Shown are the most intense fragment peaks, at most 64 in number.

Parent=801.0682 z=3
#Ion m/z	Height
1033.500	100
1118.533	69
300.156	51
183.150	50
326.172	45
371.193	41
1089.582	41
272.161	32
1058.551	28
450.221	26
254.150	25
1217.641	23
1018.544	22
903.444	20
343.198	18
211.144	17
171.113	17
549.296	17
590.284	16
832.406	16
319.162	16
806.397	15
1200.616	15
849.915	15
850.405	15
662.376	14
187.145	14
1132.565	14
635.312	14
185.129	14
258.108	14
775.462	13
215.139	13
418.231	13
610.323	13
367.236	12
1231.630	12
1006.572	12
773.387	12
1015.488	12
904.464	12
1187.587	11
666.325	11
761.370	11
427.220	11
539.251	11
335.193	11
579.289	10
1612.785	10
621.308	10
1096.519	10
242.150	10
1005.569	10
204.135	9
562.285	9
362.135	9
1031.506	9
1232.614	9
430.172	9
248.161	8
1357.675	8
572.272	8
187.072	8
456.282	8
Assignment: PLDTYISPASSHVPYYSFQTK - 90%
Intensity explained: 31%
Bond coverage: 12 of 20
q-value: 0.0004
Observed mass: 2400.183 Da
Residues the ladder does not order: P1-L2, P8-S11, P14-Y15, S17-Q19, T20-K21
Marked peaks: 248.161 = y2; 610.323 = y5; 773.387 = y6; 1033.500 = y8; 806.397 = y14 2+; 849.915 = y15 2+; 211.144 = b2; 326.172 = b3; 427.220 = b4; 590.284 = b5; 1132.565 = b11; 635.312 = b12 2+; 1015.488 = y8-H2O; 572.272 = b5-H2O; 183.150 = a2; 562.285 = a5; 579.289 = PASSHV internal

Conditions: Cleaved with trypsin. Fragmentation type: HCD.